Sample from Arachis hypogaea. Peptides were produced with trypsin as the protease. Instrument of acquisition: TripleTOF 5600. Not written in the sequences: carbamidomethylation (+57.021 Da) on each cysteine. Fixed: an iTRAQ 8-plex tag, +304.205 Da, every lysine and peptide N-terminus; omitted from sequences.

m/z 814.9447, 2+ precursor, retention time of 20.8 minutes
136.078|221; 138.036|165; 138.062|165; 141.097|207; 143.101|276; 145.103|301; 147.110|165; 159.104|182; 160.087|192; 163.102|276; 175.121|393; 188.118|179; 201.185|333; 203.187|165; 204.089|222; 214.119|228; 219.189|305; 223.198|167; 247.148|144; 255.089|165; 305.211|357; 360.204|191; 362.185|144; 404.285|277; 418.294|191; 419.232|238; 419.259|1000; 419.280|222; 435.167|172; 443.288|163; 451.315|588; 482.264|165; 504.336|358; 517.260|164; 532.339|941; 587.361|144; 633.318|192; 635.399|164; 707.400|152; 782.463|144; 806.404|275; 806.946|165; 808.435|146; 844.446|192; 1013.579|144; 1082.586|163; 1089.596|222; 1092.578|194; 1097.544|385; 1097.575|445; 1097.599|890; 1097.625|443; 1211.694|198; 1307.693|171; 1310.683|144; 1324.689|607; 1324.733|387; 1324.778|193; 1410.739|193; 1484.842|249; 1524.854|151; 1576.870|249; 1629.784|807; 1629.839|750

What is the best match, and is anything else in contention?
NIPGVEVVNVER
Est. probability: 99%
Other contenders: none

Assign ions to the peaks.
y1 = 175.121, whole tag = 305.211, b1 = 419.259, int(PGVEV) = 482.264, a2 = 504.336, y4 = 517.260, b2 = 532.339, y7 = 844.446, b7 = 1013.579, y10 = 1097.599

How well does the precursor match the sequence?
With a calculated m/z of 814.9673, the error comes to -27.7 ppm.

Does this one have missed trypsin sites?
No.

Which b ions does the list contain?
b1, b2 and b7.